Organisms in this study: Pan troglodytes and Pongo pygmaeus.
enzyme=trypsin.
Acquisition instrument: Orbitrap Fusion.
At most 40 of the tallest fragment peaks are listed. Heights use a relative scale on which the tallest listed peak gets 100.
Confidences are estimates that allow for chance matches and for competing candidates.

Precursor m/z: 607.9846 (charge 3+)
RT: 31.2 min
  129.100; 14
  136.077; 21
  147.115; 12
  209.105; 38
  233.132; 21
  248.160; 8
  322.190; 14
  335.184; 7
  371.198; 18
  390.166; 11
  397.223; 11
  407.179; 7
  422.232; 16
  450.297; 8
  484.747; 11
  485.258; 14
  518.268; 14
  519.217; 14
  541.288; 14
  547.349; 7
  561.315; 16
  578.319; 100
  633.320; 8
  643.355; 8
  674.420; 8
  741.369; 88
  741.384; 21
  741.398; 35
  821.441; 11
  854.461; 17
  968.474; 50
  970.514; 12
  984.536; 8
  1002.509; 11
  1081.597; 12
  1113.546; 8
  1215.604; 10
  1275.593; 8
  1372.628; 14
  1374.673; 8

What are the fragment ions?
- y6, 578.319
- b8, 968.474
- b2, 209.105
- Imm-Y, 136.077
- y7, 741.384
- y7^2, 371.198
- y8, 854.461
- y4, 422.232
- int KPYE, 518.268
- b9^2, 541.288
- b3, 322.190
- y1, 147.115
- b9, 1081.597
- int PYE, 390.166
- b8^2, 484.747
- b7-H2O, 821.441
- y2, 248.160
- y11, 1275.593
- b5, 547.349

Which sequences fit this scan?
AHLKPYEEIYGVSSTK
Certainty: near certain, 99%

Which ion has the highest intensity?
The ion y6 accounts for m/z 578.319: the last 6 residues (GVSSTK), charge 1+.